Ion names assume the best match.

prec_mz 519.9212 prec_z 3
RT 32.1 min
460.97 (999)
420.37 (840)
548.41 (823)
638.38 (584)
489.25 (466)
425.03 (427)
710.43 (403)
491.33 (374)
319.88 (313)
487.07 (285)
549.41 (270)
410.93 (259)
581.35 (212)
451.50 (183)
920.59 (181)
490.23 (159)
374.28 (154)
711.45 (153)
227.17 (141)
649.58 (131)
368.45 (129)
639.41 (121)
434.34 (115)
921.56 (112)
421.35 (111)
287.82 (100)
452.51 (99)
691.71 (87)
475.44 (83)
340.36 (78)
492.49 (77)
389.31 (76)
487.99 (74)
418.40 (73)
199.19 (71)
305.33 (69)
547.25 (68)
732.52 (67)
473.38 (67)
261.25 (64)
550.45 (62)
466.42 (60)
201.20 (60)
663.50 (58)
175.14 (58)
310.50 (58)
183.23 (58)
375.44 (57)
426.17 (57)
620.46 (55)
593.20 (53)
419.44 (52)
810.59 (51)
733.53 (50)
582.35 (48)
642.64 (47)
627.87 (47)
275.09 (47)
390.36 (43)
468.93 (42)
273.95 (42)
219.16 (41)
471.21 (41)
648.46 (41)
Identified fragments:
| m/z | ion |
|---|---|
| 175.14 | y1 |
| 466.42 | y3 |
| 581.35 | y4 |
| 710.43 | y5 |
| 920.59 | y7 |
| 460.97 | y7^2 |
| 434.34 | b1 |
| 491.33 | b2 |
| 638.38 | b3 |
| 319.88 | b3^2 |
| 368.45 | b4^2 |
| 425.03 | b5^2 |
| 489.25 | b6^2 |
| 473.38 | b2-H2O |
| 492.49 | b2 isotope |
| 582.35 | y4 isotope |
| 639.41 | b3 isotope |
| 711.45 | y5 isotope |
| 921.56 | y7 isotope |
What it could be:
* [iTRAQ8plex]-EGM[Oxidation]PLEDYQR, 99%
Mods: an iTRAQ 8-plex tag on the N-terminus and oxidation on M3
Formula: C59[13C]7H104N17[15N]O23S
Mass error: -1.9 ppm
Bond coverage: 8 of 9

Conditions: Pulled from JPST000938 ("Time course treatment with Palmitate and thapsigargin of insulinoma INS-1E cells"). Organism(s): Rattus rattus. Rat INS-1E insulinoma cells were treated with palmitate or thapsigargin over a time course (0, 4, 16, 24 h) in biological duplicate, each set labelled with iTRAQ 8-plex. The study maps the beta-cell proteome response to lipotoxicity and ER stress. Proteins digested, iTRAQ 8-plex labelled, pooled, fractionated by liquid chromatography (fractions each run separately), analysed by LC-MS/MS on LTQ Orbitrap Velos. Conditions of this sample: material: INS-1E insulinoma cells; strain: INS-1E. The proteins were cleaved with trypsin. Precursors were fragmented using CID; instrument: LTQ Orbitrap Velos. MS2 resolution: low (0.5 m/z tolerance).